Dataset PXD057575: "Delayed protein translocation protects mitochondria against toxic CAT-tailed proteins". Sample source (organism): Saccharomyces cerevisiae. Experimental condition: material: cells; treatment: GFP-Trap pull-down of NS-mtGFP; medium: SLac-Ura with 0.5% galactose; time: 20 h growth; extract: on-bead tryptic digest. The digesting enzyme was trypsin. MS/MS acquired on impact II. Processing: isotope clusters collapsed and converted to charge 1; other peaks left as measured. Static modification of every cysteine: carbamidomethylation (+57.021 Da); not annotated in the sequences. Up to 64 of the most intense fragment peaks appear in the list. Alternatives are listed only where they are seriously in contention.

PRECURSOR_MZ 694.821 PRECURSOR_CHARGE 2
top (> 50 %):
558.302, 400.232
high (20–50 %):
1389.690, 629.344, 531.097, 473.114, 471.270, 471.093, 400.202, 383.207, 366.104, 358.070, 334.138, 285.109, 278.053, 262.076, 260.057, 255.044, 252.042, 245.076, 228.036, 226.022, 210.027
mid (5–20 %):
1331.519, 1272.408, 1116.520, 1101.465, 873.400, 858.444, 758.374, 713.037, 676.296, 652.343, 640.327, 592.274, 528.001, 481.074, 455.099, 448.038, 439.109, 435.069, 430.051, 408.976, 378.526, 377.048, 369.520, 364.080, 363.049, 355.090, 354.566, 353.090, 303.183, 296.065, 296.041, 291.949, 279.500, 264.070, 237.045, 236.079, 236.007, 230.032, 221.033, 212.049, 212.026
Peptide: SANEESNVYFTK (prob. 0.90)
PTMs: none
Calculated monoisotopic mass: 1387.6256 Da
Bonds covered: 3 of 11
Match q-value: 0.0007
From protein: Protein DOP1 (DOP1, Q03921)
Location: 376-387
Organism: Saccharomyces cerevisiae
Neutral mass: 1387.627 Da
Ions assigned: y4 (558.302) | y7 (858.444) | y9 (1116.520) | y5-NH3 (640.327)